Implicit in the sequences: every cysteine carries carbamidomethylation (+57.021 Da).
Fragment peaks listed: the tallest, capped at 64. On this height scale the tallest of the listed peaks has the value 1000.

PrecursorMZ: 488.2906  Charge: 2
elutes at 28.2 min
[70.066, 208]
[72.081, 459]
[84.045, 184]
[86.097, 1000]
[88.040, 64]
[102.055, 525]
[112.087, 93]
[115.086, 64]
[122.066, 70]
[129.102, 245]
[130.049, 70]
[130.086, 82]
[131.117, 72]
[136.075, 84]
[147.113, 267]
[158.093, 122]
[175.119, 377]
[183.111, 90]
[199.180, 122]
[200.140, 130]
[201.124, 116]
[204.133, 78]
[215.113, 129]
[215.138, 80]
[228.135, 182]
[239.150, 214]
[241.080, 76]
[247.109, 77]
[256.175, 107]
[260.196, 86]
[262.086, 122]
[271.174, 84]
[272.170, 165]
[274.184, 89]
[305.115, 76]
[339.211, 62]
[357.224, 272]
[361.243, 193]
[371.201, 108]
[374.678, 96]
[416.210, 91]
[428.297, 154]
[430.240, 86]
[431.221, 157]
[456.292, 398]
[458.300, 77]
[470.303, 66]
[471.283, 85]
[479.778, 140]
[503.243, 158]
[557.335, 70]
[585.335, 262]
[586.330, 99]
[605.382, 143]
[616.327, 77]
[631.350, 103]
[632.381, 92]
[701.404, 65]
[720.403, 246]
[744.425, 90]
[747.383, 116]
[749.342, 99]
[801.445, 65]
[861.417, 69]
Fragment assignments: 175.119 = y1 +R, 458.300 = y4 +LLG, 605.382 = y5 +F, 720.403 = y6 +D, 256.175 = b2 +VR, 371.201 = b3 +D, 631.350 = b5 +FL, 744.425 = b6 +L, 801.445 = b7 +G, 158.093 = y1-NH3, 215.113 = y2-NH3, 430.240 = y7-NH3 2+, 239.150 = b2-NH3, 479.778 = parent-NH3 2+, 72.081 = V immonium, 86.097 = L/I immonium, 88.040 = D immonium, 112.087 = R-NH3 immonium
Assignment: VRDFLLGR
Probability: 0.99
Chemical formula: C44H74N14O11 | Calculated mass: 974.5661 Da | Mass error: +0.5 ppm | Intensity explained: 37% | Bond coverage: 6 of 7 | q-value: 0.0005 | Taxon: Psylliodes chrysocephalus | Observed mass: 974.567 Da | Stretches of unproven order: V1-R2

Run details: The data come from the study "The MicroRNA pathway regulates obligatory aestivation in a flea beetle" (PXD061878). Organism: Psylliodes chrysocephalus. The sample: material: whole body, adult females (pool of 4). Protein cleavage by trypsin. Instrument = Q Exactive; fragmentation = HCD.